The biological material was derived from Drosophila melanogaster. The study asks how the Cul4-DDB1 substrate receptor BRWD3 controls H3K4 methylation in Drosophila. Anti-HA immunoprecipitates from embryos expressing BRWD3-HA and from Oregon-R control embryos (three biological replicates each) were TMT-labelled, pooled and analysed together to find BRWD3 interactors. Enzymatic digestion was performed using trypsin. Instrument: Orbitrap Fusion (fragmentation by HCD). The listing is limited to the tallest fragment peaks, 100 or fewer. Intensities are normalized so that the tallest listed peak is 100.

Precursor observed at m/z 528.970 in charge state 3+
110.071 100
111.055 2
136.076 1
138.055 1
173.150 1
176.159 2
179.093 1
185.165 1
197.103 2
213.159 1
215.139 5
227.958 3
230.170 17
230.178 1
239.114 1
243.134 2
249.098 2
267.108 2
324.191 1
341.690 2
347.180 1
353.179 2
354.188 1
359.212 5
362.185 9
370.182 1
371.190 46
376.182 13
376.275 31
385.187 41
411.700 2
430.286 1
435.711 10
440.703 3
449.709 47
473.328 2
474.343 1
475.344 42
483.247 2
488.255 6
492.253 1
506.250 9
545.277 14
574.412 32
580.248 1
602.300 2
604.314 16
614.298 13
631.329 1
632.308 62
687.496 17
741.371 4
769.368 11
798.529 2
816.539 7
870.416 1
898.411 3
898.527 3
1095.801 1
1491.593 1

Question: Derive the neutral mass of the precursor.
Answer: 1583.888 Da, which is the difference m/z − 1.00728 multiplied by 3.

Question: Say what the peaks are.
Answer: y1 +K[TMT6plex] (376.275) | y2 +V (475.344) | y3 +V (574.412) | y4 +L (687.496) | y5 +E (816.539) | b1 +[TMT6plex]-E (359.212) | b2 +E (488.255) | b3 +G (545.277) | b4 +S (632.308) | b5 +H (769.368) | b5++ (385.187) | b6 +E (898.411) | b6++ (449.709) | b7++ +L (506.250) | y5-H2O (798.529) | b4-H2O (614.298) | b5-H2O++ (376.182) | b6-H2O++ (440.703) | a4 (604.314) | a5 (741.371) | a6 (870.416) | internal LV-CO (185.165) | internal LV (213.159) | internal EL-CO (215.139) | internal HE-CO (239.114) | internal EL (243.134) | internal HE-H2O (249.098) | internal HE (267.108) | immonium H (110.071) | cleaved tag (230.170)

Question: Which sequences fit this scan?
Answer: [TMT6plex]-EEGSHELVVK[TMT6plex], 0.99

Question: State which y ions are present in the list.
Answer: y1, y2, y3, y4 and y5.

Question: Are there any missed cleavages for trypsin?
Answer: No.